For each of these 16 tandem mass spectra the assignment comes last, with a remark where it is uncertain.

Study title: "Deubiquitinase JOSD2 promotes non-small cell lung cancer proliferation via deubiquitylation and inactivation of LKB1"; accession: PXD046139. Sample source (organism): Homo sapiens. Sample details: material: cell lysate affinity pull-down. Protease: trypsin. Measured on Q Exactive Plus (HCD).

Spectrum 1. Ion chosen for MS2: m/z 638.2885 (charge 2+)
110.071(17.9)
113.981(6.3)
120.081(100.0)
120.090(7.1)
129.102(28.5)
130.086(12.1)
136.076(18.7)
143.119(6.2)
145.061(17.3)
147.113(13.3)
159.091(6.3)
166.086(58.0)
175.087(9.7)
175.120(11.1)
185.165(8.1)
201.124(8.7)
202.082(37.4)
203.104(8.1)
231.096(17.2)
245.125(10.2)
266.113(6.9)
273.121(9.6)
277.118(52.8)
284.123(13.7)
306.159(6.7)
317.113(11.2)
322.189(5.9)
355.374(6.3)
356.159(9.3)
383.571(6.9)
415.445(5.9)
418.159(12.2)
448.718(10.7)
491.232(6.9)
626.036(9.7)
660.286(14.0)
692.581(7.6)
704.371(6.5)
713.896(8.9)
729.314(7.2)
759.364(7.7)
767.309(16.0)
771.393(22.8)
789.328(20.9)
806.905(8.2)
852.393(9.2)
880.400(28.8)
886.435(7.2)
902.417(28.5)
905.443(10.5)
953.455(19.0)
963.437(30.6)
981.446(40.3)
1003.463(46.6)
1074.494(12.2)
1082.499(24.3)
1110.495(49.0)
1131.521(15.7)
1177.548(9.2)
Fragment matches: 166.086 is y1; 660.286 is y5; 789.328 is y6; 902.417 is y7; 1003.463 is y8; 1074.494 is y9; 1131.521 is y10; 145.061 is b2; 202.082 is b3; 273.121 is b4; 767.309 is b8; 880.400 is b9; 981.446 is b10; 1110.495 is b11; 277.118 is y2-H2O; 356.159 is b5-H2O; 963.437 is b10-H2O; 245.125 is a4; 953.455 is a10; 1082.499 is a11; 203.104 is internal TE-CO; 231.096 is internal TE; 120.081 is F immonium
Possible peptides:
#1 SGGATIEELTEF, carrying a sodium ion in place of a proton (+21.982 Da) at an undetermined site (90%)
Neutral mass: 1274.562 Da

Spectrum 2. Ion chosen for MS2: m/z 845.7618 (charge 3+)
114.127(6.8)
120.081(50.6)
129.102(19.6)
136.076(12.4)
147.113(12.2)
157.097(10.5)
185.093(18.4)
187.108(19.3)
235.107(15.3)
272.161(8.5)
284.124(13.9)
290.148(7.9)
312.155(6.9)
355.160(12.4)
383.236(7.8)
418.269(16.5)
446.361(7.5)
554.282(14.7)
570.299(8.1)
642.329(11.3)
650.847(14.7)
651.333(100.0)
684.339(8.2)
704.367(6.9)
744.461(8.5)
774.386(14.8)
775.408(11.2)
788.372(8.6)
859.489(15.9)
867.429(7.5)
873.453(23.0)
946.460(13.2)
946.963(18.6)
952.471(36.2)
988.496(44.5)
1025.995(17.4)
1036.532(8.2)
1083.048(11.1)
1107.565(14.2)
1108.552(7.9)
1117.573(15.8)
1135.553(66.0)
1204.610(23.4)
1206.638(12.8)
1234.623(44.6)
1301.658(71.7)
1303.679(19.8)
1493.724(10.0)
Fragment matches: 147.113 is y1; 418.269 is y4; 744.461 is y7; 859.489 is y8; 1117.573 is y10; 1204.610 is y11; 1301.658 is y12; 651.333 is y12 2+; 235.107 is b2; 774.386 is b7; 873.453 is b8; 988.496 is b9; 1135.553 is b10; 1234.623 is b11; 129.102 is y1-H2O; 642.329 is y12-H2O 2+; 1107.565 is a10; 1206.638 is a11; 157.097 is internal VG; 185.093 is internal PS; 272.161 is internal GTL; 120.081 is F immonium; 136.076 is Y immonium
Possible peptides:
#1 AYLFAHAVDFVPSEEN[Deamidated]NLVGTLK (90%)
#2 AYLFAHAVDFVPSEENN[Deamidated]LVGTLK (5%)
Modifications: deamidation on N16
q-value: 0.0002
Neutral mass: 2534.264 Da
Order not shown by the fragments: A1-Y2, L3-A7, N17-V19, G20-L22

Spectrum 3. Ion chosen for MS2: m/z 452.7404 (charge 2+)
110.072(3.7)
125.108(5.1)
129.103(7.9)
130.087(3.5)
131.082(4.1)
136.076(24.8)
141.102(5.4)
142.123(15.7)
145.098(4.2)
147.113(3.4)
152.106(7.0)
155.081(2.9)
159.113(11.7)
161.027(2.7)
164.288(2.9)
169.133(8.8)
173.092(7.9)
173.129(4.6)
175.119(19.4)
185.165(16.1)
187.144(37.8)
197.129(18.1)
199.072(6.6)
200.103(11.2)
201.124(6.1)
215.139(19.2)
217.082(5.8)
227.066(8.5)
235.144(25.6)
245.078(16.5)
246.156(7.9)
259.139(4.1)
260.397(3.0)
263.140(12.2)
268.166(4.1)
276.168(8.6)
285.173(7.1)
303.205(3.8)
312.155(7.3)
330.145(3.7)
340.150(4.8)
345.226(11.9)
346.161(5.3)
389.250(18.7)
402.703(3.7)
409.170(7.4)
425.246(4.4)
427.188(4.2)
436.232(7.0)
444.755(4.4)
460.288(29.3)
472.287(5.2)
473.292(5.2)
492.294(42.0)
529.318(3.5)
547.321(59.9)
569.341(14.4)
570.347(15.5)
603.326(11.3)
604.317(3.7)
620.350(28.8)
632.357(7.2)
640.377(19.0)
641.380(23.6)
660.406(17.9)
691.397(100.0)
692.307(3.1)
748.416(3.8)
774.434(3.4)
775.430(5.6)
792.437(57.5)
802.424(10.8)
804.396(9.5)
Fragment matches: 175.119 is y1; 276.168 is y2; 389.250 is y3; 460.288 is y4; 547.321 is y5; 660.406 is y6; 775.430 is y7; 245.078 is b2; 259.139 is y2-NH3; 529.318 is y5-H2O; 227.066 is b2-H2O; 340.150 is b3-H2O; 427.188 is b4-H2O; 217.082 is a2
Possible peptides:
#1 EDLSALTR (99%)
Modifications: none
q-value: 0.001
Neutral mass: 903.466 Da
Order not shown by the fragments: none

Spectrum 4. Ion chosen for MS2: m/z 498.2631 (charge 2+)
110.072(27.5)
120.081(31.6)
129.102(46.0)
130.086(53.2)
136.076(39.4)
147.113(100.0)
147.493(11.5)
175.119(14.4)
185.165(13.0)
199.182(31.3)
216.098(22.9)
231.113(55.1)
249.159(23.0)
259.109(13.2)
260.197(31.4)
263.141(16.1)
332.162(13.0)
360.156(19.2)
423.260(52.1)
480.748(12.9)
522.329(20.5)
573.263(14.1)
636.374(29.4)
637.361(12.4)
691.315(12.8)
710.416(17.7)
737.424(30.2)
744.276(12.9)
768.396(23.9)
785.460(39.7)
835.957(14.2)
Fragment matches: 147.113 is y1; 260.197 is y2; 423.260 is y3; 522.329 is y4; 636.374 is y5; 737.424 is y6; 259.109 is b2; 360.156 is b3; 573.263 is b5; 129.102 is y1-H2O; 130.086 is y1-NH3; 231.113 is a2; 332.162 is a3; 216.098 is internal TN; 263.141 is internal VY; 120.081 is F immonium; 136.076 is Y immonium
Possible peptides:
#1 [Glu->pyro-Glu]-EFTNVYIK (75%)
Neutral mass: 994.512 Da

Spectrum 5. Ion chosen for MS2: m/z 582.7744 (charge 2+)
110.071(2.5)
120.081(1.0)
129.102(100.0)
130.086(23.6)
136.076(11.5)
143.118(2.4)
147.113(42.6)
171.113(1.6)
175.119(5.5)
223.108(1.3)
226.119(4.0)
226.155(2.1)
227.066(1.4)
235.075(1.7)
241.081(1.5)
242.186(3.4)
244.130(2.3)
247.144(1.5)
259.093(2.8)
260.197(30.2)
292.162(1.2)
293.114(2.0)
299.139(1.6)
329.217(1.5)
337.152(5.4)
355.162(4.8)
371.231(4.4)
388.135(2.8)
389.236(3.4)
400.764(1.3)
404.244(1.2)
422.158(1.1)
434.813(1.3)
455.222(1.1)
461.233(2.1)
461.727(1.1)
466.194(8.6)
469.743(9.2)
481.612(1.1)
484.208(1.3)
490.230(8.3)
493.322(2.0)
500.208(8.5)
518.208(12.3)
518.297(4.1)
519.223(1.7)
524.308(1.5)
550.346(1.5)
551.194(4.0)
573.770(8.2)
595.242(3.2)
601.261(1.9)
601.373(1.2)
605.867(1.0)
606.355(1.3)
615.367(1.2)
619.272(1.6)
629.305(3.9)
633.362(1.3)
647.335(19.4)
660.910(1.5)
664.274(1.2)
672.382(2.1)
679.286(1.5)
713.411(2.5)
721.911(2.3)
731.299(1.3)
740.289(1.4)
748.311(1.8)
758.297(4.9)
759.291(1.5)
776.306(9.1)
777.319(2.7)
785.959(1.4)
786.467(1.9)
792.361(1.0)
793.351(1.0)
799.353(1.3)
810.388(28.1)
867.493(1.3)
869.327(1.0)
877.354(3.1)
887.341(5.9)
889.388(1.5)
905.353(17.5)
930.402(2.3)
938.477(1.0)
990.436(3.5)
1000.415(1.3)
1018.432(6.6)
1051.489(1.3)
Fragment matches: 147.113 is y1; 260.197 is y2; 389.236 is y3; 647.335 is y5; 810.388 is y6; 938.477 is y7; 469.743 is y7 2+; 227.066 is b2; 355.162 is b3; 776.306 is b6; 905.353 is b7; 1018.432 is b8; 129.102 is y1-H2O; 130.086 is y1-NH3; 242.186 is y2-H2O; 371.231 is y3-H2O; 629.305 is y5-H2O; 793.351 is y6-NH3; 461.233 is y7-NH3 2+; 337.152 is b3-H2O; 500.208 is b4-H2O; 758.297 is b6-H2O; 759.291 is b6-NH3; 887.341 is b7-H2O; 1000.415 is b8-H2O; 748.311 is a6; 877.354 is a7; 990.436 is a8; 573.770 is parent-H2O 2+; 226.119 is internal D[Dehydrated]K; 241.081 is internal EE-H2O; 259.093 is internal EE; 293.114 is internal YE; 388.135 is internal EEE; 422.158 is internal YEE; 551.194 is internal YEEE; 136.076 is Y immonium
Possible peptides:
#1 ED[Dehydrated]KYEEEIK (50%)
#2 E[Dehydrated]DKYEEEIK (35%)
Neutral mass: 1163.534 Da

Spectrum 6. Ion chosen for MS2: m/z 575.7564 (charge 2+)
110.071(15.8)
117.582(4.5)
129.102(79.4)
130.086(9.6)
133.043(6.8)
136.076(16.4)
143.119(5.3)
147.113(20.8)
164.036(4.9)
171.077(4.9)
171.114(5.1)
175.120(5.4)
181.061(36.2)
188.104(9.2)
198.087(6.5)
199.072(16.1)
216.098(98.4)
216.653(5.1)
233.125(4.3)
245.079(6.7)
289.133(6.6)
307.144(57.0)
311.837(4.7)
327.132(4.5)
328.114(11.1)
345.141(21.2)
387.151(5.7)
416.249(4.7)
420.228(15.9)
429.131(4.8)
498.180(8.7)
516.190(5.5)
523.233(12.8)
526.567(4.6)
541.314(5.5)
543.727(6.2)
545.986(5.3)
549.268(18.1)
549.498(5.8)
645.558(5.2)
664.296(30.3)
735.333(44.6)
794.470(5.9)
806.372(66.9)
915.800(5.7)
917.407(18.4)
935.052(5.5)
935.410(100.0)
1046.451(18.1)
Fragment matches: 147.113 is y1; 307.144 is y2; 420.228 is y3; 549.268 is y4; 664.296 is y5; 735.333 is y6; 806.372 is y7; 935.410 is y8; 216.098 is b2; 345.141 is b3; 129.102 is y1-H2O; 130.086 is y1-NH3; 289.133 is y2-H2O; 917.407 is y8-H2O; 1046.451 is y9-NH3; 523.233 is y9-H2O 2+; 198.087 is b2-H2O; 199.072 is b2-NH3; 327.132 is b3-H2O; 328.114 is b3-NH3; 188.104 is a2; 245.079 is internal DE; 387.151 is internal EAAD; 133.043 is C(cam) immonium
Possible peptides:
#1 SQEAADEIC[Carbamidomethyl]K (99%)
Modifications: carbamidomethylation on C9
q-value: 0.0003
Neutral mass: 1149.498 Da
Order not shown by the fragments: S1-Q2

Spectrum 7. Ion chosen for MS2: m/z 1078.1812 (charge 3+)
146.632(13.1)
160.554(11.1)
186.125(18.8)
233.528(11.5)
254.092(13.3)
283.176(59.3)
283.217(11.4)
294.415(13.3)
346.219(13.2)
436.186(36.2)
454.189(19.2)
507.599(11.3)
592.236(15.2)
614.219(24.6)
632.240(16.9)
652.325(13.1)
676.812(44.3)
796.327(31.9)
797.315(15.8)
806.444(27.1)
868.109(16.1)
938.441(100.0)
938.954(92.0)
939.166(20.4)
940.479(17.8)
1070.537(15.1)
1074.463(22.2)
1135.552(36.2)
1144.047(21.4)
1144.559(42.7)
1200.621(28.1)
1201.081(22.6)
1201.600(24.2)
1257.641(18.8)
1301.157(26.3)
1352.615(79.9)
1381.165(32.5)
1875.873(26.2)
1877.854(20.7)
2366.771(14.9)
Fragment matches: 1352.615 is y12; 676.812 is y12 2+; 1875.873 is y17; 938.441 is y17 2+; 1144.047 is y21 2+; 632.240 is b6; 1074.463 is b10; 454.189 is b5-H2O; 614.219 is b6-H2O; 283.176 is internal PGK; 1144.559 is y21 2+ isotope
Possible peptides:
#1 EPSSAC[Carbamidomethyl]SLLEPGKPPESLPSYGELNSC[Carbamidomethyl]PTK selected as M+1 (60%)
Neutral mass: 3231.522 Da (M+1 peak)

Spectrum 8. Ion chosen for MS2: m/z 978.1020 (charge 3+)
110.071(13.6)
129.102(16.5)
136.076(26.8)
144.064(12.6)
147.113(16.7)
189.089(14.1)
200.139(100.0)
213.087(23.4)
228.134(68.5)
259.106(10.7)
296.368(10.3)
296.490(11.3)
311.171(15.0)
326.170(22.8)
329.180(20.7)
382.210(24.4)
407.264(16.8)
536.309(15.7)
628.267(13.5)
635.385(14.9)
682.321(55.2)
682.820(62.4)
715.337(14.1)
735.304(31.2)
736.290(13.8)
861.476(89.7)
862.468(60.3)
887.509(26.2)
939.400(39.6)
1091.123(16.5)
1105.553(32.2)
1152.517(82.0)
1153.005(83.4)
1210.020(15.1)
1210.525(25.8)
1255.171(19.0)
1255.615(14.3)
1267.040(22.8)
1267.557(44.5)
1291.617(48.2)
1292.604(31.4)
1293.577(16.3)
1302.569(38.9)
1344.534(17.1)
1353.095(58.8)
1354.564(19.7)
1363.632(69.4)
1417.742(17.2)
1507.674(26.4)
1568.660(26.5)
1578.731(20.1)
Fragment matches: 147.113 is y1; 407.264 is y3; 536.309 is y4; 635.385 is y5; 861.476 is y7; 1105.553 is y9; 1291.617 is y11; 1507.674 is y13; 1578.731 is y14; 1152.517 is y20 2+; 1210.020 is y21 2+; 1267.040 is y22 2+; 1302.569 is y23 2+; 1353.095 is y24 2+; 228.134 is b2; 329.180 is b3; 1354.564 is b12; 129.102 is y1-H2O; 1293.577 is y23-H2O 2+; 311.171 is b3-H2O; 382.210 is b4-H2O; 200.139 is a2; 213.087 is internal DP; 326.170 is internal PEV; 136.076 is Y immonium; 1210.525 is y21 2+ isotope
Possible peptides:
#1 NLTANDPSQEYVASEGEEDPEVEFLK plus a sodium ion in place of a proton (+21.982 Da), site not determined (90%)
Neutral mass: 2931.284 Da

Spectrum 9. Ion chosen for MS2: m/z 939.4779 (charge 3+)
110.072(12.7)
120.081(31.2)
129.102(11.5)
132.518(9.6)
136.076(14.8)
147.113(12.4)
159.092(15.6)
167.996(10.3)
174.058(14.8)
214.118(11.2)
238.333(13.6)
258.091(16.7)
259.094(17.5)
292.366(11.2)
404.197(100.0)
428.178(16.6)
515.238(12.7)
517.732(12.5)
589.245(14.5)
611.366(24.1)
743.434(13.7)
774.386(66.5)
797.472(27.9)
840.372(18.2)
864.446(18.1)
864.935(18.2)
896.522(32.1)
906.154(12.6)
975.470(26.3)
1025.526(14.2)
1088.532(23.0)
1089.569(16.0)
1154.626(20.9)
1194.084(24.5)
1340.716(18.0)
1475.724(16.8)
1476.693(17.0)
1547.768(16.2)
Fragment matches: 147.113 is y1; 404.197 is y3; 975.470 is y8; 1088.532 is y9; 1475.724 is y12; 611.366 is b5; 797.472 is b7; 896.522 is b8; 1154.626 is b10; 1340.716 is b12; 864.446 is b15 2+; 129.102 is y1-H2O; 515.238 is y4-NH3; 258.091 is internal PC[Carbamidomethyl]; 259.094 is internal EE
Possible peptides:
#1 RNQLVSVVEESVC[Carbamidomethyl]NLLNTEVQPC[Carbamidomethyl]K selected as M+1 (90%)
Modifications: carbamidomethylation on C13 and carbamidomethylation on C23
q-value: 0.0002
Neutral mass: 2815.412 Da (M+1 peak)
Order not shown by the fragments: R1-V5, S6-V7, S11-V12, C13-L15, N17-Q21, P22-C23

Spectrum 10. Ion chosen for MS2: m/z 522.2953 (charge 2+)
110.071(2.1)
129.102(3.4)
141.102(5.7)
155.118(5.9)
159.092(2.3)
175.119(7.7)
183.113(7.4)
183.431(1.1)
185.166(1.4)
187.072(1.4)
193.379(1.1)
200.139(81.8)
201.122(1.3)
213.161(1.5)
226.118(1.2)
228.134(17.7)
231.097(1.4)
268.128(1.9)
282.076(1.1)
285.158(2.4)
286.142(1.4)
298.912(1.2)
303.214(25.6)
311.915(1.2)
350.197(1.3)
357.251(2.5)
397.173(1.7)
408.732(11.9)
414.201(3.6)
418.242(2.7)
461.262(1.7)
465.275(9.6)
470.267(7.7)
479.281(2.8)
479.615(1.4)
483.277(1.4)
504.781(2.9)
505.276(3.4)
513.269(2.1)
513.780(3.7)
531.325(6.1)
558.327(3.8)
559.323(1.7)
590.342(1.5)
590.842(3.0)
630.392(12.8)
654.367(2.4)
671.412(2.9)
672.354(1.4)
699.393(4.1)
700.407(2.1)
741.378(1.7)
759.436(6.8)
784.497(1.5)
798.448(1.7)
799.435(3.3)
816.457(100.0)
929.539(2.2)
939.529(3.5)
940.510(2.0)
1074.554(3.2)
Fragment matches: 175.119 is y1; 303.214 is y2; 418.242 is y3; 531.325 is y4; 630.392 is y5; 759.436 is y6; 816.457 is y7; 408.732 is y7 2+; 929.539 is y8; 465.275 is y8 2+; 228.134 is b2; 285.158 is b3; 414.201 is b4; 513.269 is b5; 741.378 is b7; 798.448 is y7-H2O; 799.435 is y7-NH3; 268.128 is b3-NH3; 397.173 is b4-NH3; 200.139 is a2; 513.780 is parent-NH3 2+; 185.166 is internal VL-CO; 187.072 is internal GE; 213.161 is internal VL; 286.142 is internal GEV
Possible peptides:
#1 NIGEVLDKR (99%)
Modifications: none
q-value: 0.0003
Neutral mass: 1042.576 Da
Order not shown by the fragments: none

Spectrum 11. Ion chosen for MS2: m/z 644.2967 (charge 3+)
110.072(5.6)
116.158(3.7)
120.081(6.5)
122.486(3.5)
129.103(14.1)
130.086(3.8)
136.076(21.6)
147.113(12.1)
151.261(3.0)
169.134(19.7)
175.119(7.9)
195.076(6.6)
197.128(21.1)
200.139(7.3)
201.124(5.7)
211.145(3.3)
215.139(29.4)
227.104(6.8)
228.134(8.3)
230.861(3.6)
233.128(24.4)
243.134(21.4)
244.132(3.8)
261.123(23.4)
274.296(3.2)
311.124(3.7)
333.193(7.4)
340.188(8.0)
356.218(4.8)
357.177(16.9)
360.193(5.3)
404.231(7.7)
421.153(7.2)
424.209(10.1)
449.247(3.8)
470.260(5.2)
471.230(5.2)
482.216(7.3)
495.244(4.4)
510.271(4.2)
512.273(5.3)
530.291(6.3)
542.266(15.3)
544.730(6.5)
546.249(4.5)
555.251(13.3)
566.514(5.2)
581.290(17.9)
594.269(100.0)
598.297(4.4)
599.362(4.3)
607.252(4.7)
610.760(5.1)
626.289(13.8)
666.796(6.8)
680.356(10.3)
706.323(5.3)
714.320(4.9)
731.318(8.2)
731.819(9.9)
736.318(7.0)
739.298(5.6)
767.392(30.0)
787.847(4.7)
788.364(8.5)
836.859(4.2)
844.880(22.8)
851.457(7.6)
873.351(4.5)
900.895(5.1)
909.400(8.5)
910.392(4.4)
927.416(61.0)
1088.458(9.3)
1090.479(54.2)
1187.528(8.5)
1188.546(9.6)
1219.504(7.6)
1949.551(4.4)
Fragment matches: 147.113 is y1; 333.193 is y2; 404.231 is y3; 736.318 is y6; 1088.458 is y9; 544.730 is y9 2+; 1219.504 is y10; 666.796 is y11 2+; 731.318 is y12 2+; 787.847 is y13 2+; 844.880 is y14 2+; 909.400 is y15 2+; 243.134 is b2; 357.177 is b3; 470.260 is b4; 598.297 is b10 2+; 129.103 is y1-H2O; 130.086 is y1-NH3; 900.895 is y15-NH3 2+; 581.290 is b5-H2O; 215.139 is a2; 356.218 is internal LEL; 110.072 is H immonium; 731.819 is y12 2+ isotope
Possible peptides:
#1 IENLELMSQHGC[Carbamidomethyl]N[Deamidated]AWK (95%)
Modifications: carbamidomethylation on C12 and deamidation on N13
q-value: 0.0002
Neutral mass: 1929.868 Da
Order not shown by the fragments: S8-H10, G11-N13

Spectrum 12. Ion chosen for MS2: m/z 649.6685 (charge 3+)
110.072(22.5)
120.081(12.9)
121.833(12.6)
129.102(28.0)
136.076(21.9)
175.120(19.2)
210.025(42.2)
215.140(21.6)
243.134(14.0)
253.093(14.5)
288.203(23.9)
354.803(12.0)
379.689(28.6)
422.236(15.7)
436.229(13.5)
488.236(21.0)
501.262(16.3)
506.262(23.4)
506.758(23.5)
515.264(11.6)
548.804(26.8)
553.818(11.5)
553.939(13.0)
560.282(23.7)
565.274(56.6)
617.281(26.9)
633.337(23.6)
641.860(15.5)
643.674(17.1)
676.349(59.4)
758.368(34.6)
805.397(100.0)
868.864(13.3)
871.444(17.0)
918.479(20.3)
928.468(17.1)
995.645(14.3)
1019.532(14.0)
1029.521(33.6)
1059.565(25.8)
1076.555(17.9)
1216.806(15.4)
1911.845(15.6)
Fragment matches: 676.349 is y6; 805.397 is y7; 918.479 is y8; 1019.532 is y9; 1076.555 is y10; 758.368 is b6; 379.689 is b6 2+; 871.444 is b7; 436.229 is b7 2+; 928.468 is b8; 1029.521 is b9; 515.264 is b9 2+; 129.102 is y1-H2O; 501.262 is y9-H2O 2+; 506.262 is b9-H2O 2+; 506.758 is b9-NH3 2+; 643.674 is parent-H2O 3+; 215.140 is internal TI; 243.134 is internal IE
Possible peptides:
#1 KK[Carbamidomethyl]VDDDLGTIESLEEAK (10%)
#2 KKVDDD[Carbamidomethyl]LGTIESLEEAK (10%)
#3 KKVD[Carbamidomethyl]DDLGTIESLEEAK (10%)
#4 KKVDD[Carbamidomethyl]DLGTIESLEEAK (10%)
Neutral mass: 1945.984 Da

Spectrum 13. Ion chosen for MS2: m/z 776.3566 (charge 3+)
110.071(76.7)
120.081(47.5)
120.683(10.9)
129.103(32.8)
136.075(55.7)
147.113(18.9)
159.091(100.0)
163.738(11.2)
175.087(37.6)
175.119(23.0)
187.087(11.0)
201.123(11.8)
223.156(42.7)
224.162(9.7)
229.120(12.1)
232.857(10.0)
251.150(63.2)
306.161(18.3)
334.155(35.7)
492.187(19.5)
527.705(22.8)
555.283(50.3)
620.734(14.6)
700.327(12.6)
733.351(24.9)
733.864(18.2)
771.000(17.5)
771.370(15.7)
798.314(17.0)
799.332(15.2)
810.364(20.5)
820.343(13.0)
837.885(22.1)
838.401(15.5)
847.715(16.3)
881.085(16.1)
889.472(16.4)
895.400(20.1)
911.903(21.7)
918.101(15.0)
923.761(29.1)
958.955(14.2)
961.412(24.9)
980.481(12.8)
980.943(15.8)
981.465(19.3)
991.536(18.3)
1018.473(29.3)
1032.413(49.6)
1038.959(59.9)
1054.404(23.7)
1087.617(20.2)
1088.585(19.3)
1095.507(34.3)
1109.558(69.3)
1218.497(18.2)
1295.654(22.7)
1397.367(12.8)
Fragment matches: 147.113 is y1; 1109.558 is y11; 555.283 is y11 2+; 1295.654 is y12; 958.955 is y18 2+; 1038.959 is y19 2+; 1095.507 is y20 2+; 251.150 is b2; 798.314 is b7; 1032.413 is b9; 1218.497 is b10; 911.903 is b16 2+; 961.412 is b17 2+; 129.103 is y1-H2O; 201.123 is y2-NH3; 223.156 is a2; 110.071 is H immonium; 136.075 is Y immonium; 159.091 is W immonium
Possible peptides:
#1 HLC[Carbamidomethyl]GDTNYAWPTAEIAVMGAK and a sodium ion in place of a proton (+21.982 Da), position not fixed by the fragments (40%)
Neutral mass: 2326.048 Da

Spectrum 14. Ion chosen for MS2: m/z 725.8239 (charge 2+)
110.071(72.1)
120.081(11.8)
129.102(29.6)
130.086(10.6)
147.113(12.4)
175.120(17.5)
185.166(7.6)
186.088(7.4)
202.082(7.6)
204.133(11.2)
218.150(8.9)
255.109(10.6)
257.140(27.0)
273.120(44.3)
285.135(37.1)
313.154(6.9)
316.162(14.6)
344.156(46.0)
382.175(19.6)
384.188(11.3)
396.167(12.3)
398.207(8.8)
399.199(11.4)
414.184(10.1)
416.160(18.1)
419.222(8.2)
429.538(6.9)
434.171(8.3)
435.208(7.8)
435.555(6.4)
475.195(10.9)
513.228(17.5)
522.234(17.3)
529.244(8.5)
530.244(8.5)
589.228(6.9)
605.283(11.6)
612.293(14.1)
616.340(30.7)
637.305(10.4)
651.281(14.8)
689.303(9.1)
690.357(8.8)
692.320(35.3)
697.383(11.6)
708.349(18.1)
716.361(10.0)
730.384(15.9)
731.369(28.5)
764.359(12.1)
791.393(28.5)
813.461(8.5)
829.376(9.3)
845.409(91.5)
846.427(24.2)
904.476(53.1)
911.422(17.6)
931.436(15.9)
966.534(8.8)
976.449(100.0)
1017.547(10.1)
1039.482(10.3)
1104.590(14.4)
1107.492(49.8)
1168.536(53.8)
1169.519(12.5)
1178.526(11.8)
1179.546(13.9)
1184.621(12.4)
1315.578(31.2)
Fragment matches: 175.120 is y1; 616.340 is y5; 731.369 is y6; 845.409 is y7; 976.449 is y8; 1107.492 is y9; 1178.526 is y10; 273.120 is b3; 344.156 is b4; 475.195 is b5; 255.109 is b3-H2O; 316.162 is a4
Possible peptides:
#1 ASNAMMNN[Deamidated]NDLVR (55%)
#2 ASNAMMN[Deamidated]NNDLVR (45%)
Neutral mass: 1449.633 Da

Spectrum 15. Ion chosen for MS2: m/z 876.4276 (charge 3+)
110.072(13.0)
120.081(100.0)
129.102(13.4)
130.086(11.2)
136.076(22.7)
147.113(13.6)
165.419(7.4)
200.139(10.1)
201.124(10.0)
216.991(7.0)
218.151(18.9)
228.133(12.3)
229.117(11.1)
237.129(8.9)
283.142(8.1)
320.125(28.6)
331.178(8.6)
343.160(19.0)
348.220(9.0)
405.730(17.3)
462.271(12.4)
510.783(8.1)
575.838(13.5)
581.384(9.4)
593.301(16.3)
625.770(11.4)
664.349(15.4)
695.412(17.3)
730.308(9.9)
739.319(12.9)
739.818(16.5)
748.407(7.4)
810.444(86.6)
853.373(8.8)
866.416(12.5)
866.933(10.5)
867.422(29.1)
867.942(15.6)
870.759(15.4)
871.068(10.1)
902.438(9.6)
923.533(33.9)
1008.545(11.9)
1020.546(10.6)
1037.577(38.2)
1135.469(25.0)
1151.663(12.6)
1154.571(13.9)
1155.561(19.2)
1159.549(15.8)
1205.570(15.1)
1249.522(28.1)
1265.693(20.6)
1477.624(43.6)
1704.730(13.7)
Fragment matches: 147.113 is y1; 218.151 is y2; 581.384 is y5; 695.412 is y6; 348.220 is y6 2+; 810.444 is y7; 405.730 is y7 2+; 923.533 is y8; 462.271 is y8 2+; 1037.577 is y9; 575.838 is y10 2+; 1265.693 is y11; 1008.545 is y18 2+; 1154.571 is y20 2+; 320.125 is b3; 1135.469 is b10; 1249.522 is b11; 1477.624 is b13; 739.319 is b13 2+; 1704.730 is b15; 1205.570 is b21 2+; 129.102 is y1-H2O; 130.086 is y1-NH3; 200.139 is y2-H2O; 201.124 is y2-NH3; 1020.546 is y9-NH3; 510.783 is y9-NH3 2+; 730.308 is b13-H2O 2+; 870.759 is parent-NH3 3+; 228.133 is internal IN; 229.117 is internal ID; 343.160 is internal NID; 110.072 is H immonium; 120.081 is F immonium; 136.076 is Y immonium; 739.818 is b13 2+ isotope
Possible peptides:
#1 GDFYESEHGINIDLNIN[Deamidated]NHLIAK (80%)
#2 GDFYESEHGINIDLNINN[Deamidated]HLIAK (15%)
Neutral mass: 2626.261 Da

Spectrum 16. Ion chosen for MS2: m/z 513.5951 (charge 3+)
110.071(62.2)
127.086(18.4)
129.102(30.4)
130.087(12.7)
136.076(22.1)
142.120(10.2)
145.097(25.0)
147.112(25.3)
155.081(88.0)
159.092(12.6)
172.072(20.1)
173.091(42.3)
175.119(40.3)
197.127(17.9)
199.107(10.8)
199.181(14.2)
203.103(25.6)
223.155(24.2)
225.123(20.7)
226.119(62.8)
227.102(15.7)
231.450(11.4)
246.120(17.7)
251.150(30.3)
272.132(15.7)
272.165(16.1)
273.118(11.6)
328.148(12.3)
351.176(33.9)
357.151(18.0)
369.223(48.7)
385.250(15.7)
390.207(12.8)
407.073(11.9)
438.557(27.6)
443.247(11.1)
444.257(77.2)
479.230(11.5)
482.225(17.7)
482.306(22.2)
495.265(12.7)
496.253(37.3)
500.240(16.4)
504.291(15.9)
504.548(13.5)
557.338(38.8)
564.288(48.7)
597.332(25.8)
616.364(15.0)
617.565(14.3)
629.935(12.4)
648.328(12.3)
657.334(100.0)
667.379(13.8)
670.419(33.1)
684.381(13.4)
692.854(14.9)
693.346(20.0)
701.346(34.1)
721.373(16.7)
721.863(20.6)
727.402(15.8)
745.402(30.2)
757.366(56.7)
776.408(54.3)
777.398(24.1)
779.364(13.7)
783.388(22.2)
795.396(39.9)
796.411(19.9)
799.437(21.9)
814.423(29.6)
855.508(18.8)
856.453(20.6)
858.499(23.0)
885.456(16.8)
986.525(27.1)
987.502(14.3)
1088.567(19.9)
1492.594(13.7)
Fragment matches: 175.119 is y1; 564.288 is y5; 701.346 is y6; 351.176 is y6 2+; 814.423 is y7; 885.456 is y8; 986.525 is y9; 657.334 is y12 2+; 438.557 is y12 3+; 692.854 is y13 2+; 721.373 is y14 2+; 155.081 is b2; 226.119 is b3; 648.328 is y12-H2O 2+; 127.086 is a2; 328.148 is internal PET; 110.071 is H immonium
Possible peptides:
#1 PGAPETTALHGGFQR (99%)
Modifications: none
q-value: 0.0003
Neutral mass: 1537.763 Da
Order not shown by the fragments: P4-T6, G11-Q14